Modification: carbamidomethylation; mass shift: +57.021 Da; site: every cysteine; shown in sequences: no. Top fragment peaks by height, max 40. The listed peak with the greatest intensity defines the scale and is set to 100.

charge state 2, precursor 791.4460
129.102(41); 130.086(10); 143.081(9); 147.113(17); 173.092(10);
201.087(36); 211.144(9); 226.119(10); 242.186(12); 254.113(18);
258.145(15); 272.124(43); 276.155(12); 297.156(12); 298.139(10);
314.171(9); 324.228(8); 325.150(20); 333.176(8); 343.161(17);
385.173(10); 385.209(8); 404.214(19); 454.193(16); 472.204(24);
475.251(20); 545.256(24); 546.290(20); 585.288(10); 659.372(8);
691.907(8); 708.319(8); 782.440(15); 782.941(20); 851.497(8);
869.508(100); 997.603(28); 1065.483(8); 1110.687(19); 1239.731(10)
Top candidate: EAAAELKPLIAAGAEK
P(correct): 99%
Also possible: n/a
Mods: none
Elemental formula: C70H120N18O23
Calculated mass: 1580.8774 Da
Precursor error: +0.0 ppm
Explained intensity: 86%
Cleavages seen: 12 of 15
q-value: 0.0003
Peak identities: y1-H2O = 129.102; y1-NH3 = 130.086; int AA = 143.081; y1 = 147.113; a2 = 173.092; b2 = 201.087; int PL = 211.144; int LK = 242.186; b3-H2O = 254.113; y2-H2O = 258.145; b3 = 272.124; y2 = 276.155; int AEL = 314.171; int PLI = 324.228; b4-H2O = 325.150; b4 = 343.161; int AAEL = 385.209; y4 = 404.214; b5-H2O = 454.193; b5 = 472.204; y5 = 475.251; y6 = 546.290; b6 = 585.288; y7 = 659.372; precursor-H2O++ = 782.440; precursor-H2O++ iso1 = 782.941; y9-H2O = 851.497; y9 = 869.508; y10 = 997.603; y11 = 1110.687; y12 = 1239.731

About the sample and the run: Protein cleavage by trypsin. The instrument in this experiment was Q Exactive; ions were fragmented by HCD.